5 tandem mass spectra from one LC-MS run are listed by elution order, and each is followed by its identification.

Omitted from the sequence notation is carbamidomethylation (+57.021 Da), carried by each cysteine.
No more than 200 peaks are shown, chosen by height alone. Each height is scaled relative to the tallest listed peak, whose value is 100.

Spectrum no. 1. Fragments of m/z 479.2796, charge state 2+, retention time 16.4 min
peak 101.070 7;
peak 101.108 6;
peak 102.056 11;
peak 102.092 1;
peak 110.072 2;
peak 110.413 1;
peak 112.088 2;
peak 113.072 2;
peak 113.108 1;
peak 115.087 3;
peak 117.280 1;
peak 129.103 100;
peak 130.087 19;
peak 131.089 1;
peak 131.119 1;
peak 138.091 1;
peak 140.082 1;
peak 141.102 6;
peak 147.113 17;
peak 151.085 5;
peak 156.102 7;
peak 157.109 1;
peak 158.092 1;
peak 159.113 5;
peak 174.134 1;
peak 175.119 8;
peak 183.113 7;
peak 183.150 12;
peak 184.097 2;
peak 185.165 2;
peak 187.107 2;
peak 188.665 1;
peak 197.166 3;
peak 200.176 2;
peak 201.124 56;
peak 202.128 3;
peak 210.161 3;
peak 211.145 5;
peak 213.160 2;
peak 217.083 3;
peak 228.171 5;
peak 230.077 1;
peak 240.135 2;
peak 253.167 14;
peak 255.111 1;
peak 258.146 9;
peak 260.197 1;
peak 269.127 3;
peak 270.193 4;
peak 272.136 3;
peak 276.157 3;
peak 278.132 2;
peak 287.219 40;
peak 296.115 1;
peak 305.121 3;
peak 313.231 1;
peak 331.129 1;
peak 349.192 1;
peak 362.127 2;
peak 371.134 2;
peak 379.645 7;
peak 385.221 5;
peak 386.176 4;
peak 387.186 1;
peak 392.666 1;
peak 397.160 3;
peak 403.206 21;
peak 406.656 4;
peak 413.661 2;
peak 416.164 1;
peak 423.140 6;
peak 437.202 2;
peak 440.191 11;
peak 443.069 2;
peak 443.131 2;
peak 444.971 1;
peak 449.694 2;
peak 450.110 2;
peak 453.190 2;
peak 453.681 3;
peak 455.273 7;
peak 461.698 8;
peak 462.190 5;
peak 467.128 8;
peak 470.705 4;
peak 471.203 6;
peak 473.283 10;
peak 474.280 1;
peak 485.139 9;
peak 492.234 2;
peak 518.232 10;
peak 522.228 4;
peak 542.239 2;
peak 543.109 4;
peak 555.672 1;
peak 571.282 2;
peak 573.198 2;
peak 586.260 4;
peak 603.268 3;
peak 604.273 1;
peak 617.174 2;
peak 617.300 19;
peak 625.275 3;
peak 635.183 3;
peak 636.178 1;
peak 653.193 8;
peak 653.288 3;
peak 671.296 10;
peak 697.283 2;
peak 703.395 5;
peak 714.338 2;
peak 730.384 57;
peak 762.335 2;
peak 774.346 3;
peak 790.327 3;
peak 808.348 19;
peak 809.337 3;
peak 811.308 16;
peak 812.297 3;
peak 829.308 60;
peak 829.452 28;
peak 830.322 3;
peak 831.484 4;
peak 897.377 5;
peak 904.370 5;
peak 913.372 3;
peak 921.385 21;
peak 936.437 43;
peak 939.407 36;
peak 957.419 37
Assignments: y1 (175.12), y3 (403.21), y4 (518.23), y5 (617.30), y6 (730.38), y7 (829.45), b2 (228.17), y1-H2O (157.11), y1-NH3 (158.09), y2-NH3 (272.14), y3-NH3 (386.18), b2-H2O (210.16), b2-NH3 (211.15), a1 (101.11), a2 (200.18), Imm-R-NH3 (112.09)
Shortlist:
- KVLVDNNR (confidence 0.99)
Formula: C40H72N14O13; Mass error: +4.5 ppm; Order taken from the database: none

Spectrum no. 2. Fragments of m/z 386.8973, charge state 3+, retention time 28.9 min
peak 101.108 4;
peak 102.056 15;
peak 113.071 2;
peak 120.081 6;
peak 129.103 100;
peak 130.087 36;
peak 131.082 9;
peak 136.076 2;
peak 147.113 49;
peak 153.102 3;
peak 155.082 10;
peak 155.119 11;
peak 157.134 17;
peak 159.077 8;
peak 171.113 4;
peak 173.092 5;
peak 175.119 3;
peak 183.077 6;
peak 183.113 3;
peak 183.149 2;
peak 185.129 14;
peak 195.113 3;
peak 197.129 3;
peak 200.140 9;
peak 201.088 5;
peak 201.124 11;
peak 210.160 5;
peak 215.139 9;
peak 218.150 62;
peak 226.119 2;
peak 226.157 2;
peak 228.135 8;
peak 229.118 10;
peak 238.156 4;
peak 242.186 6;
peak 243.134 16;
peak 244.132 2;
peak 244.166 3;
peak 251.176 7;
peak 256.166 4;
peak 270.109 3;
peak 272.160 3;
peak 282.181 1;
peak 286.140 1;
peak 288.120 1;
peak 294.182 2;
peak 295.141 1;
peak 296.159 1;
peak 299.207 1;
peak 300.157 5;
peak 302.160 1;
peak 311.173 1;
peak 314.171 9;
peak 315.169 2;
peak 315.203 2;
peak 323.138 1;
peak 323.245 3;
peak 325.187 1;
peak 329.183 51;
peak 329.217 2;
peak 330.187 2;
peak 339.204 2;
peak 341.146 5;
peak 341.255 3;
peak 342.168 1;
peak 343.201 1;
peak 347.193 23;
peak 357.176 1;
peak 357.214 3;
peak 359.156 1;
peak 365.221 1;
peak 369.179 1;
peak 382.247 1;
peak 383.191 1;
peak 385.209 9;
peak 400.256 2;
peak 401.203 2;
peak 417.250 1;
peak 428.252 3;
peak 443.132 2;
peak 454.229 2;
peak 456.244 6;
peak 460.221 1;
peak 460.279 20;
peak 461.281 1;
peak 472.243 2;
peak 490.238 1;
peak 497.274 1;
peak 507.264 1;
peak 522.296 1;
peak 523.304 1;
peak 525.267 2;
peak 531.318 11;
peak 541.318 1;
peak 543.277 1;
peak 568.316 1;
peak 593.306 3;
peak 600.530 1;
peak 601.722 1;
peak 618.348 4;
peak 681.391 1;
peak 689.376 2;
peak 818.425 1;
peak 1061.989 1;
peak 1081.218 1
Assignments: y1 (147.11), y2 (218.15), y3 (347.19), y4 (460.28), y5 (531.32), y6 (618.35), y7 (689.38), y8 (818.43), b2 (242.19), b3 (341.26), y1-H2O (129.10), y1-NH3 (130.09), y2-H2O (200.14), y2-NH3 (201.12), y3-H2O (329.18), y8-NH3++ (401.20), b3-H2O (323.25), b7-H2O (681.39), int(AS-CO) (131.08), int(AI-CO) (157.13), int(AS) (159.08), int(EA-CO) (173.09), int(EA-H2O) (183.08), int(AI) (185.13), int(EA) (201.09), int(IE-CO) (215.14), int(VE) (229.12), int(IE) (243.13), int(EAS-H2O) (270.11), int(SAI) (272.16), int(EAS) (288.12), int(AIE-H2O) (296.16), int(VEA) (300.16), int(AIE) (314.17), int(KVE-H2O) (339.20), int(ASAI) (343.20), int(KVE) (357.21), int(EASA) (359.16), int(AIEA) (385.21), int(KVEA) (428.25), Imm-K (101.11), Imm-E (102.06), y3-H2O iso1 (330.19), y4 iso1 (461.28)
Shortlist:
- IKVEASAIEAK (confidence 0.99)
Formula: C51H91N13O17; Mass error: +3.9 ppm; Order taken from the database: I1-K2

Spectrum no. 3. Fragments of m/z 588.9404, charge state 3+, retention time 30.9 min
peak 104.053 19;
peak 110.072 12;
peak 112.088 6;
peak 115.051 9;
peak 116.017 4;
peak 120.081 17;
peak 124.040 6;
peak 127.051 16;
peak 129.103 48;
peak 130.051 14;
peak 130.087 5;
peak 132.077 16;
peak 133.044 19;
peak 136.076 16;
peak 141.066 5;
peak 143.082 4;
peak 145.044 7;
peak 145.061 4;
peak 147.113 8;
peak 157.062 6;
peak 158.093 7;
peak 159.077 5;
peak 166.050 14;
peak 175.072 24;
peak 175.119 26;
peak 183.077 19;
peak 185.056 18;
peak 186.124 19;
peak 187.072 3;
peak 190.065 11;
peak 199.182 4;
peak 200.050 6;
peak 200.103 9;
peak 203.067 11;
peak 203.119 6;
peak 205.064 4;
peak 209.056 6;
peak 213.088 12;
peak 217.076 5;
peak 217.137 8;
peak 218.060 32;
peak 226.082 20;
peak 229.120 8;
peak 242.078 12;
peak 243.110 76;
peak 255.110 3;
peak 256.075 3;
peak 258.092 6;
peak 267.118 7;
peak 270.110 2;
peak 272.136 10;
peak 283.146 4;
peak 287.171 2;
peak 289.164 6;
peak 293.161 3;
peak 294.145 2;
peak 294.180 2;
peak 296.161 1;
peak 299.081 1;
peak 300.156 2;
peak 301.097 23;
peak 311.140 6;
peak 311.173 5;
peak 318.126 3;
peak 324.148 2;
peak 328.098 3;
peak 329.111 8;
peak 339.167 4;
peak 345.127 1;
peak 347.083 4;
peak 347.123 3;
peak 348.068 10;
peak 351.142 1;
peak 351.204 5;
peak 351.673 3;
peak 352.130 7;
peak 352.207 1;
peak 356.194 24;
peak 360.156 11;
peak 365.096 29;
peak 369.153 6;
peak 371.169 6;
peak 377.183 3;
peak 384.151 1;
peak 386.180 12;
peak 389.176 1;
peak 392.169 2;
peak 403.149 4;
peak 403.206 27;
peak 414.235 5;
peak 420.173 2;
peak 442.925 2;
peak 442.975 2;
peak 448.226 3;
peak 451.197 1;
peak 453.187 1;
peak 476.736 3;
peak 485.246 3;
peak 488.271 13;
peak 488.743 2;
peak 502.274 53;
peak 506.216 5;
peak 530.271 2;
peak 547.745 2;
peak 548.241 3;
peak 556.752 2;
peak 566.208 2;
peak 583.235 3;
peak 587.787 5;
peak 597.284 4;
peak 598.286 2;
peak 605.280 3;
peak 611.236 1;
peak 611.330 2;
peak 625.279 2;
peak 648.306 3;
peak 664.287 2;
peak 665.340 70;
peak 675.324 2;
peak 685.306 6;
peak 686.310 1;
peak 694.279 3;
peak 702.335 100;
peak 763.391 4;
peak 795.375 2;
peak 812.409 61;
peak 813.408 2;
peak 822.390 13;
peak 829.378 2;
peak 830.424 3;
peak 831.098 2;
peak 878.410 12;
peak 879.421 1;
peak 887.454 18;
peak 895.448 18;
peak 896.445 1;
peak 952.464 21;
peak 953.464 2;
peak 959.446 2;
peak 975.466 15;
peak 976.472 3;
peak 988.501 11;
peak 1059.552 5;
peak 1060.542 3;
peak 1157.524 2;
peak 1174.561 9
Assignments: y1 (175.12), y3 (392.17), y4 (506.22), y5 (605.28), y6 (702.34), y6++ (351.67), y7 (830.42), y8 (887.45), y9 (988.50), y10 (1059.55), y10++ (530.27), y11 (1174.56), b2 (203.07), b4 (347.12), y1-NH3 (158.09), y2-NH3 (318.13), y6-NH3 (685.31), y11-NH3 (1157.52), b2-H2O (185.06), b3-H2O (242.08), b4-H2O (329.11), a2 (175.07), int(TGK) (287.17), int(IDA) (300.16), int(PVN) (311.17), Imm-M (104.05), Imm-R-NH3 (112.09), Imm-C(cam) (133.04), y6-NH3 iso1 (686.31)
Shortlist:
- DSGSMIDATGKPVNGCR (confidence 0.99)
Formula: C69H117N23O27S2; Mass error: +3.6 ppm; Order taken from the database: D1-S2, G3-S4, M5-I6, G15-C16

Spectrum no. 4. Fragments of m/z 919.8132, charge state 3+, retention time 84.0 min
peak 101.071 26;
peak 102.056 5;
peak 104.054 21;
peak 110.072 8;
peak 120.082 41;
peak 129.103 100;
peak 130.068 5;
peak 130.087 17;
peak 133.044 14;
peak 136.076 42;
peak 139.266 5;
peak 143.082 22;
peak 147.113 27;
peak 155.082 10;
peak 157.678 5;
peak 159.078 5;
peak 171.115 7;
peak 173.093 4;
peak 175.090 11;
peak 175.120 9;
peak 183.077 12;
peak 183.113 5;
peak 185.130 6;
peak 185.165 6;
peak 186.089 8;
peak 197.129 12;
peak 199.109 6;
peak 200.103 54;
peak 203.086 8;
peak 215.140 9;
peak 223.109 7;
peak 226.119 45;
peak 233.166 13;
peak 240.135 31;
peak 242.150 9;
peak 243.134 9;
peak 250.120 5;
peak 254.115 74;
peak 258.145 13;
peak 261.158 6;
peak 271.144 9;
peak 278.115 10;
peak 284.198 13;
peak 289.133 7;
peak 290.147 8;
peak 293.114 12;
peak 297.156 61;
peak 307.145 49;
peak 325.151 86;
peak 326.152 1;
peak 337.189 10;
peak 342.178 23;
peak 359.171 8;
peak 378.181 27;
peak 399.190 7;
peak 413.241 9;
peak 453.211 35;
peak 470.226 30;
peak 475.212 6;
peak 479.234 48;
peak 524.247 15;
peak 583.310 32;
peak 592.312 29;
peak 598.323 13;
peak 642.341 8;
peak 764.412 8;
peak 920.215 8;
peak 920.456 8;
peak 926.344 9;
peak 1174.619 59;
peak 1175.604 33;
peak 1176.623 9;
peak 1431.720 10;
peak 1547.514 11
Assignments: y1 (147.11), y2 (307.15), y3 (378.18), y4 (479.23), y5 (592.31), y11 (1174.62), b2 (183.08), b3 (254.12), b4 (325.15), b5 (453.21), b6 (524.25), y1-H2O (129.10), y1-NH3 (130.09), y2-H2O (289.13), y14-NH3++ (764.41), a2 (155.08), a3 (226.12), a4 (297.16), int(AA) (143.08), int(LG) (171.12), int(TA) (173.09), int(AI) (185.13), int(AN) (186.09), int(IT-H2O) (197.13), int(PT) (199.11), int(AQ) (200.10), int(IT) (215.14), int(EK-H2O) (240.14), int(EL) (243.13), int(NY-CO) (250.12), int(EK) (258.15), int(NY) (278.12), int(LGL) (284.20), int(YE) (293.11), int(AAAQ) (342.18), int(PTAE) (399.19), int(ELGL) (413.24), int(PTAEA) (470.23), int(PTAEAI) (583.31), Imm-Q (101.07), Imm-E (102.06), Imm-C(cam) (133.04), Imm-Y (136.08), b4 iso1 (326.15)
Shortlist:
- [-17.0265]-QAAAQANYELGLLEKPTAEAIITACK (confidence 0.90)
Formula: C121H197N31O40S; Mass error: +4.5 ppm; Order taken from the database: Q1-A2, N7-K15, P16-I21

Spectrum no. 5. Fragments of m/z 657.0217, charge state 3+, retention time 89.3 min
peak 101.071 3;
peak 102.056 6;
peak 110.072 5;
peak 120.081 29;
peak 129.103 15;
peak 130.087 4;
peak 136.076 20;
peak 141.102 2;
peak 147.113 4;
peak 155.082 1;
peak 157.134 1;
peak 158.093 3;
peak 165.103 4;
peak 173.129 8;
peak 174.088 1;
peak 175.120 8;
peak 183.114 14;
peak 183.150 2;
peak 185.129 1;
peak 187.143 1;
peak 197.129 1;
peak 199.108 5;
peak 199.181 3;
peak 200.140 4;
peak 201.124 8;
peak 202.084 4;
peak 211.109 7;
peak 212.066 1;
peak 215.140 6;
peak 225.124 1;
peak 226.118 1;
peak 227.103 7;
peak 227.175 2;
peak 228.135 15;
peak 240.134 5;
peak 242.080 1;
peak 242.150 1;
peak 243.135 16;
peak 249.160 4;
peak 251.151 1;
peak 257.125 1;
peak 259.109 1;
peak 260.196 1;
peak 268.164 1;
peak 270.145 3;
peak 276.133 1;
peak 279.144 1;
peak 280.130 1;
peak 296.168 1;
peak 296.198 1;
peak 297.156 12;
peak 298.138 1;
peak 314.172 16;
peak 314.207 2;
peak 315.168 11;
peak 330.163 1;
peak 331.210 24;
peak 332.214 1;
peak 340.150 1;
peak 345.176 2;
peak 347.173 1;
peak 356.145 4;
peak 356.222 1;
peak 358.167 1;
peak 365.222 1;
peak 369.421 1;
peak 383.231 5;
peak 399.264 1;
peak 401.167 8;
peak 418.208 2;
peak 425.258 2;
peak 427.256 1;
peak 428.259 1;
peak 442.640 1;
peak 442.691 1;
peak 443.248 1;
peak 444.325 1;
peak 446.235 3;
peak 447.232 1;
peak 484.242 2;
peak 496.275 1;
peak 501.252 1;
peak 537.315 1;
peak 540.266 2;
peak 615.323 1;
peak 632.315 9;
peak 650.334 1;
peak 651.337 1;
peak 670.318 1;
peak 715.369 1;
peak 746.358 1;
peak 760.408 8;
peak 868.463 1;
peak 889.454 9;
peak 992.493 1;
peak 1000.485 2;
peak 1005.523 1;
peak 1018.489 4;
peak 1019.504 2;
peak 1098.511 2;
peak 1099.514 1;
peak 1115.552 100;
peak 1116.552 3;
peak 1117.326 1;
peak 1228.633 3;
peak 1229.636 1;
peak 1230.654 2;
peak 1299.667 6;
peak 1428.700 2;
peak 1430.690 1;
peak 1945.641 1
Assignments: y1 (175.12), y3 (331.21), y4 (446.24), y5 (632.32), y6 (760.41), y7 (889.45), y8 (1018.49), y9 (1115.55), y10 (1228.63), y11 (1299.67), y11++ (650.33), y12 (1428.70), b2 (228.14), b3 (315.17), y1-NH3 (158.09), y8-H2O (1000.49), y9-NH3 (1098.51), b2-NH3 (211.11), b3-H2O (297.16), b3-NH3 (298.14), a2 (200.14), int(AL-CO) (157.13), int(SL-CO) (173.13), int(NS-CO) (174.09), int(SL-H2O) (183.11), int(AL) (185.13), int(PE-CO) (199.11), int(LL-CO) (199.18), int(SL) (201.12), int(NS) (202.08), int(LE-CO) (215.14), int(LE-H2O) (225.12), int(PE) (227.10), int(LL) (227.18), int(LE) (243.14), int(SLL-H2O) (296.20), int(LEA) (314.17), int(SLL) (314.21), int(PEE) (356.15), int(LLEA) (427.26), int(SLLE) (443.25), int(PEEK) (484.24), int(PEEKW) (670.32), Imm-E (102.06), y3 iso1 (332.21), y9-NH3 iso1 (1099.51), y9 iso1 (1116.55), y10 iso1 (1229.64)
Shortlist:
- LNSLLEALPEEKWDGVR (confidence 0.99)
Formula: C88H141N23O28; Mass error: +5.9 ppm; Order taken from the database: L1-N2, G15-V16

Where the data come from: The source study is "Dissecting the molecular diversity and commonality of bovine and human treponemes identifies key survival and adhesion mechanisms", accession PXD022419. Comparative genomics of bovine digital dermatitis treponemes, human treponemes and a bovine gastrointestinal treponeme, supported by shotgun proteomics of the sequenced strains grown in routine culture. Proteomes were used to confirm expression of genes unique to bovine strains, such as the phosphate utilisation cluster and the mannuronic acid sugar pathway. Sample conditions: organism: Treponema sp. T19; material: cell pellet. Digestion was done with trypsin. Mass spectrometer: Q Exactive.